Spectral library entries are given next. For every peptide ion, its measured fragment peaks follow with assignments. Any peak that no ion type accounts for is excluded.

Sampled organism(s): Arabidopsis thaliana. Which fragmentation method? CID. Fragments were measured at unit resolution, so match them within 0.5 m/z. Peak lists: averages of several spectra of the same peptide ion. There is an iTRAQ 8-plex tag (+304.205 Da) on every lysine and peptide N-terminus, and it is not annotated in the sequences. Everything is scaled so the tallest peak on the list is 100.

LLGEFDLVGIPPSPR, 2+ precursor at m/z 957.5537
pic 418.32 intensité 18 "b1"
pic 531.44 intensité 13 "b2"
pic 553.21 intensité 100 "y5"
pic 554.32 intensité 17 "y5 isotope"
pic 822.59 intensité 18 "y8"
pic 935.52 intensité 26 "y9"
pic 979.70 intensité 31 "b6"
pic 1050.80 intensité 10 "y10"
pic 1092.53 intensité 18 "b7"
pic 1191.78 intensité 19 "b8"
pic 1248.70 intensité 23 "b9"
pic 1361.83 intensité 51 "b10"
pic 1362.80 intensité 21 "b10 isotope"
pic 1383.78 intensité 20 "y13"
pic 1384.85 intensité 18 "y13 isotope"
pic 1496.84 intensité 27 "y14"
Probability: 0.99